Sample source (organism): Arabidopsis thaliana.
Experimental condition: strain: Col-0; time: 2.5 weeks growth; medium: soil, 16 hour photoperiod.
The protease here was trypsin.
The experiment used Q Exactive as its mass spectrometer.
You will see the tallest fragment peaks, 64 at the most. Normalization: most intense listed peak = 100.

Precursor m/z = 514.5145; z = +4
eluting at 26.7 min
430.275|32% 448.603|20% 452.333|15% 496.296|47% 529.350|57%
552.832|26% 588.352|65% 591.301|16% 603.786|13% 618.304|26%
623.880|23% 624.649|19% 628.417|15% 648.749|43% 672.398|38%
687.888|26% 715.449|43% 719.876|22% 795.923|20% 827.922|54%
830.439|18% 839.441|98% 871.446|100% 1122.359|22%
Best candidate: IAESTDGRPHEM[Oxidation]SVVAALR
Posterior probability: 0.90
Mods: oxidation on M12
Theoretical neutral mass: 2054.0215 Da
Intensity explained: 55%
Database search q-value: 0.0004
Observed mass: 2054.029 Da
Order not shown by the fragments: I1-E3, T5-D6, G7-M12, A16-R19
What each peak is: 430.28 is y(4); 529.35 is y(5); 628.42 is y(6); 715.45 is y(7); 719.88 is y(13)++; 827.92 is y(15)++; 871.45 is y(16)++; 687.89 is y(13)-CH4SO++; 795.92 is y(15)-CH4SO++; 839.44 is y(16)-CH4SO++